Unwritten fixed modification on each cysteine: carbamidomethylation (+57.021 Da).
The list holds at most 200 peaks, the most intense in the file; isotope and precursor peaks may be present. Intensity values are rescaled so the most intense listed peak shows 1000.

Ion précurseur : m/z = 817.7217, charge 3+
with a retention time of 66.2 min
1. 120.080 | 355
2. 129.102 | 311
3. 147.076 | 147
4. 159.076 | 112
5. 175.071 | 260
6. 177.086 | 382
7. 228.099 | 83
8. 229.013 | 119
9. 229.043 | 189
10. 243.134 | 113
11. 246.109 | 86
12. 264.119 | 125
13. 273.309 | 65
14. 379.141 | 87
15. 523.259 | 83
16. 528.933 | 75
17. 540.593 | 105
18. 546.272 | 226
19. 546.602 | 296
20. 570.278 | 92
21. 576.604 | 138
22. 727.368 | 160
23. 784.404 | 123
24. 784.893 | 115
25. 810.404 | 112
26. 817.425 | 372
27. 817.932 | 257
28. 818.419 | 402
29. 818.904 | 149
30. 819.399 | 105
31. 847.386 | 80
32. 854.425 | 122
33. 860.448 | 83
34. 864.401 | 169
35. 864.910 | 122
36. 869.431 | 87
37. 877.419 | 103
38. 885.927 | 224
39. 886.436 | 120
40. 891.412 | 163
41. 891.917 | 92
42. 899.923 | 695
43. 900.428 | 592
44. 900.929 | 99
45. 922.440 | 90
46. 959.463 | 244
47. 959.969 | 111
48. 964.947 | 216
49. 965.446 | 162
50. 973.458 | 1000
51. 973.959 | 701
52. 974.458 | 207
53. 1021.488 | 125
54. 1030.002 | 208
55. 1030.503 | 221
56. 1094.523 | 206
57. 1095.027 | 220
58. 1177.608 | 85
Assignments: y(2) = 177.09, y(3) = 264.12, b(12)++ = 727.37, b(14)++ = 864.40, b(15)++ = 899.92, b(16)++ = 973.46, b(17)++ = 1030.00, b(18)++ = 1094.52, y(2)-H2O = 159.08, y(3)-H2O = 246.11, b(15)-NH3++ = 891.41, b(16)-NH3++ = 964.95, b(17)-NH3++ = 1021.49, int SS-CO = 147.08, int SS = 175.07, int LE = 243.13, int CAF = 379.14, imm(F) = 120.08, b(14)++ M+1 = 864.91, b(15)-NH3++ M+1 = 891.92, b(15)++ M+1 = 900.43, b(15)++ M+2 = 900.93, b(16)-NH3++ M+1 = 965.45, b(16)++ M+1 = 973.96, b(16)++ M+2 = 974.46, b(17)++ M+1 = 1030.50, b(18)++ M+1 = 1095.03
Best candidate: KEQGQNLARQWNNCAFLESSA
Estimated confidence: fairly confident, 90%
Mods: only the fixed ones; Chemical formula: C103H159N33O35S; Calculated monoisotopic mass: 2450.1397 Da; Mass error: +1.5 ppm; Precursor neutral mass: 2450.143 Da

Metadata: The origin of the sample is Homo sapiens. Recorded for this sample: material: frontal cortex; clinical group: Alzheimer's disease. Digestion of the proteins employed Lys-N. Measured on Orbitrap Eclipse (HCD).